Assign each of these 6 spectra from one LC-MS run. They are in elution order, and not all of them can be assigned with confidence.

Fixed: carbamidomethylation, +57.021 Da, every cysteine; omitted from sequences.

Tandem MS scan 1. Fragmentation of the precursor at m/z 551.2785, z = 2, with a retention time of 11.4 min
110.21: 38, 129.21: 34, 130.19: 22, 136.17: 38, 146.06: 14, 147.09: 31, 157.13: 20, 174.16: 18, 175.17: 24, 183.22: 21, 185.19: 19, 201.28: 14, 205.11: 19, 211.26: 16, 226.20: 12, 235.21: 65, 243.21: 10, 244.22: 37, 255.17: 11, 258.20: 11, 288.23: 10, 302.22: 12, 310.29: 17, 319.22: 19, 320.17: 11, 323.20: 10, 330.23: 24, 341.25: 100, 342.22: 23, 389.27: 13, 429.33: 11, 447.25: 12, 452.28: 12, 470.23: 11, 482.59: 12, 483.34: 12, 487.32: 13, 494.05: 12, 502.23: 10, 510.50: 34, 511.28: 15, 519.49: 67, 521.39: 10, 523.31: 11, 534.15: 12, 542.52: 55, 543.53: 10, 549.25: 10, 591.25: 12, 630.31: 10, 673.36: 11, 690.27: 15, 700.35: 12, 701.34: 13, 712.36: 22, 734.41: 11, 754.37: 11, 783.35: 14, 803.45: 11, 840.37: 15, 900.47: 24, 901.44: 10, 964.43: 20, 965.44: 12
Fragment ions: 129.21 [y1-H2O] | 147.09 [y1] | 235.21 [b2] | 319.22 [y2-H2O] | 330.23 [b3-H2O] | 429.33 [b4-H2O] | 447.25 [b4] | 542.52 [p-H2O 2+] | 754.37 [y6] | 964.43 [y8] | 965.44 [y8 isotope]
Candidate peptides:
- HPLVM[Oxidation]GNW[Trp->Kynurenin]K - 90%
Intensity explained: 23%
Source protein: Triosephosphate isomerase (tpiA, P0A860)
Protein positions: 3-11
Taxon: Escherichia coli
Measured neutral mass: 1100.542 Da

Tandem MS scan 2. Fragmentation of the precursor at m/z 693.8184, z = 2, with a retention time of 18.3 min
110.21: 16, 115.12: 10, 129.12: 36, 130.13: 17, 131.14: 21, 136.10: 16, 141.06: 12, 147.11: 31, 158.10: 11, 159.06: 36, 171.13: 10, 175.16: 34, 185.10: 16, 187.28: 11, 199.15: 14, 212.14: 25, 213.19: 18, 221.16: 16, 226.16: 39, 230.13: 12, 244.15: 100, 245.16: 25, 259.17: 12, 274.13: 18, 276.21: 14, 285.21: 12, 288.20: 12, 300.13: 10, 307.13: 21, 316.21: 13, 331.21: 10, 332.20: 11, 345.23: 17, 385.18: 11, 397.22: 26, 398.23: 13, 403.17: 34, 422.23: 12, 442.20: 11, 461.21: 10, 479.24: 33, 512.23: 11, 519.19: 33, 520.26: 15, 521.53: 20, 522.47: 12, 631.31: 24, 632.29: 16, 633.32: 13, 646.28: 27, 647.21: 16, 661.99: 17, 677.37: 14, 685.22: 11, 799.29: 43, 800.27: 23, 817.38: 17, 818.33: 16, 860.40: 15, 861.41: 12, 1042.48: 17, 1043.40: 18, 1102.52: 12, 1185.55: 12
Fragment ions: 129.12 [y1-H2O] | 131.14 [a2] | 141.06 [b2-H2O] | 147.11 [y1] | 159.06 [b2] | 212.14 [b3-H2O] | 226.16 [y2-H2O] | 230.13 [b3] | 244.15 [y2] | 345.23 [b4] | 442.20 [b5] | 646.28 [y5] | 817.38 [y7] | 1042.48 [y9]
Candidate peptides:
- ASADPQGNPW[Trp->Kynurenin]DPK - 85%
Intensity explained: 32%
Source protein: Formate dehydrogenase-O major subunit (fdoG, P32176)
Protein positions: 783-795
Taxon: Escherichia coli
Measured neutral mass: 1385.622 Da

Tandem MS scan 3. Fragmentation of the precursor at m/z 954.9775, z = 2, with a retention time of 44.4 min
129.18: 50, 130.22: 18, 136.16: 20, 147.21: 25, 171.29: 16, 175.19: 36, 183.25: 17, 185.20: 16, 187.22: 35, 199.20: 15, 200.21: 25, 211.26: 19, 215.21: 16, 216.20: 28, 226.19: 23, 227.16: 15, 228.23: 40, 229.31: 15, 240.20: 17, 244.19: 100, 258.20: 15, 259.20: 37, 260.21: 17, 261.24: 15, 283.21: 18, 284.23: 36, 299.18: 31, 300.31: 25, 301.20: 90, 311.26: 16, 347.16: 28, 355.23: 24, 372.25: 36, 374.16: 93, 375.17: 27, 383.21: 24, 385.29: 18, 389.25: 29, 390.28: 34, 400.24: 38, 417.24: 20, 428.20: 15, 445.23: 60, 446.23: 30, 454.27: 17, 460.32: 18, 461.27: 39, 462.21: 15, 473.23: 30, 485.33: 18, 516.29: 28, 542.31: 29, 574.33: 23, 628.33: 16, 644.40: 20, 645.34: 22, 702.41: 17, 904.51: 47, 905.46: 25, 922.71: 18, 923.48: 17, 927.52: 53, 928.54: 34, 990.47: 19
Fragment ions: 129.18 [y1-H2O] | 136.16 [imm. Y] | 147.21 [y1] | 216.20 [a2] | 226.19 [b2-H2O] | 244.19 [b2] | 283.21 [b3-H2O] | 301.20 [b3] | 372.25 [a4] | 383.21 [b4-NH3] | 400.24 [b4] | 428.20 [y4-NH3] | 445.23 [y4] | 516.29 [y5] | 542.31 [a6] | 644.40 [y6] | 904.51 [y8] | 905.46 [y8 isotope]
Candidate peptides:
- NEGVVASSAW[Trp->Kynurenin]PYQANALK - 60%
Measured neutral mass: 1907.940 Da

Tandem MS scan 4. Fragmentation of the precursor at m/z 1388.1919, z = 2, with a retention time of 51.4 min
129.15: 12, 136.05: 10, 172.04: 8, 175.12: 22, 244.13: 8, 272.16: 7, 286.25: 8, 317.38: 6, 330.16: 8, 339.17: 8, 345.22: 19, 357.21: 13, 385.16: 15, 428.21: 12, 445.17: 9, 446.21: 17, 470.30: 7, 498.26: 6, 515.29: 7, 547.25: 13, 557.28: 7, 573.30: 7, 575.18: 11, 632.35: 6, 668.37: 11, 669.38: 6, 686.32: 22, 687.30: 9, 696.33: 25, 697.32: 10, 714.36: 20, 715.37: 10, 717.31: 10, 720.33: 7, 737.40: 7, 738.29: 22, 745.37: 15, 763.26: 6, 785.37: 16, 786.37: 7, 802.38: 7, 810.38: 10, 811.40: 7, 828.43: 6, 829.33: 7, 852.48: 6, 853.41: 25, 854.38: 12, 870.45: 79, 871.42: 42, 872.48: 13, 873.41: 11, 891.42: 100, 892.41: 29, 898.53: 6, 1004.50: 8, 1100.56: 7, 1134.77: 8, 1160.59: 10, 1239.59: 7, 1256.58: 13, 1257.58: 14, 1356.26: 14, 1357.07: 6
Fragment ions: 175.12 [y1] | 330.16 [b3] | 445.17 [b4] | 498.26 [y4-NH3] | 515.29 [y4] | 573.30 [b5] | 668.37 [b6-H2O] | 686.32 [b6] | 687.30 [b6 isotope] | 785.37 [b7] | 786.37 [b7 isotope] | 852.48 [y7-H2O] | 853.41 [y7-NH3] | 854.38 [y7-NH3 isotope] | 870.45 [y7] | 871.42 [y7 isotope] | 898.53 [b8] | 1239.59 [y11-NH3] | 1256.58 [y11]
Candidate peptides:
- TDLDKLVIEM[Oxidation]ETN[Deamidated]GTIDPEEAIRR - 40%
Measured neutral mass: 2774.369 Da

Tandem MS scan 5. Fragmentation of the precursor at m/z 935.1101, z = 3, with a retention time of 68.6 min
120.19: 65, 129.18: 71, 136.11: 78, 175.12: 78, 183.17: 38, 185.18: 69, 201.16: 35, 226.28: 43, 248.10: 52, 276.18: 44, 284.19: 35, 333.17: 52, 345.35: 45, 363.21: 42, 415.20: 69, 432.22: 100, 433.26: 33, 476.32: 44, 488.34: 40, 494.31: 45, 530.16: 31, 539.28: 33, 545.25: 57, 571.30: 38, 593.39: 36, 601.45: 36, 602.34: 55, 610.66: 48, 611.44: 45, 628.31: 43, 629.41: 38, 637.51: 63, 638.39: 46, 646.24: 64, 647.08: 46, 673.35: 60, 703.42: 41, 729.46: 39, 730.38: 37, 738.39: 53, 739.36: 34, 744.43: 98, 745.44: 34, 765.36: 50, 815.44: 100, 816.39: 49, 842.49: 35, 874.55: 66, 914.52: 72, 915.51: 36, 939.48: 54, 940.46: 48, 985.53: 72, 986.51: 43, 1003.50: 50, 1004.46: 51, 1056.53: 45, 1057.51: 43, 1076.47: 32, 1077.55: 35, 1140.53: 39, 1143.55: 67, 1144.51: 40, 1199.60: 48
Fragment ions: 136.11 [imm. Y] | 175.12 [y1] | 432.22 [y3] | 433.26 [y3 isotope] | 545.25 [y4] | 646.24 [b11 2+] | 673.35 [y5] | 738.39 [b13 2+] | 744.43 [y6] | 745.44 [y6 isotope] | 815.44 [y7] | 816.39 [y7 isotope] | 914.52 [y8] | 915.51 [y8 isotope] | 985.53 [y9] | 986.51 [y9 isotope] | 1004.46 [b8] | 1056.53 [y10] | 1143.55 [y11] | 1144.51 [y11 isotope]
Candidate peptides:
- QYHEANNM[Oxidation]TDALAALSAAVAAQLPCR picked at isotope +1 - 40%
- QYHEAN[Deamidated]NM[Oxidation]TDALAALSAAVAAQLPCR - 20%
- QYHEANN[Deamidated]M[Oxidation]TDALAALSAAVAAQLPCR - 20%
Measured neutral mass: 2802.308 Da (M+1 peak)

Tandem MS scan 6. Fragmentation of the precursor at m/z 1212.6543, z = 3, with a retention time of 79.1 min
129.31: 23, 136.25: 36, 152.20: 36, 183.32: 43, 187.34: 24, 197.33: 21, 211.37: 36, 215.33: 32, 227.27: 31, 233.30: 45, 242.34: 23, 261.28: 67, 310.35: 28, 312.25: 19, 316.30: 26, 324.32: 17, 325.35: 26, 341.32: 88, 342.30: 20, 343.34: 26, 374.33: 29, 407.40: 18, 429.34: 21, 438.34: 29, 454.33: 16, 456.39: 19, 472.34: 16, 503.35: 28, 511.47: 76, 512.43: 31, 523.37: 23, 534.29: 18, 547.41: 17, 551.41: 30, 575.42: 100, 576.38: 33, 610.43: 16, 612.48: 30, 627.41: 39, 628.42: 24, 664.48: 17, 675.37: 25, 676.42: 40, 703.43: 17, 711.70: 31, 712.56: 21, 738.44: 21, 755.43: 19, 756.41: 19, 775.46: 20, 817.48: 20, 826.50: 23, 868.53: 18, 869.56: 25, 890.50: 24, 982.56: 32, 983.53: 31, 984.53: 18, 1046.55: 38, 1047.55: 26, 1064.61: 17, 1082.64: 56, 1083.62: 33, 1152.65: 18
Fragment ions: 136.25 [imm. Y] | 407.40 [y3] | 438.34 [b4-H2O] | 456.39 [b4] | 575.42 [y5] | 576.38 [y5 isotope] | 610.43 [b6-H2O] | 676.42 [y6] | 738.44 [b7-H2O] | 756.41 [b7] | 775.46 [y7] | 869.56 [b8] | 890.50 [y8] | 1046.55 [y10] | 1047.55 [y10 isotope] | 1064.61 [b10-H2O] | 1082.64 [b10] | 1083.62 [b10 isotope]
Candidate peptides:
- ITLQN[Deamidated]GKLNVPENPIIPYIEGDGIGVDVTPAM[Oxidation]LK - 35%
- ITLQNGKLN[Deamidated]VPENPIIPYIEGDGIGVDVTPAM[Oxidation]LK - 30%
- ITLQNGKLNVPENPIIPYIEGDGIGVDVTPAM[Oxidation]LK picked at isotope +1 - 15%
Source protein: Isocitrate dehydrogenase [NADP] (icd, P08200)
Protein positions: 14-47
Taxon: Escherichia coli
Measured neutral mass: 3634.941 Da

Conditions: Sample: Escherichia coli. Clinical Escherichia coli and Klebsiella pneumoniae isolates were profiled by whole genome sequencing, broth microdilution susceptibility testing and shotgun proteomics to see which antimicrobial resistance proteins can be detected by LC-MS/MS and explain resistance to beta-lactams, aminoglycosides and fluoroquinolones. Protein abundances, including porins, were compared between resistant and susceptible isolates. Conditions of this sample: material: cell pellet; medium: Mueller-Hinton II broth; time: overnight culture. The protease here was trypsin. Acquired on Orbitrap Fusion Lumos with HCD. Fragment m/z values are accurate only to about 0.5.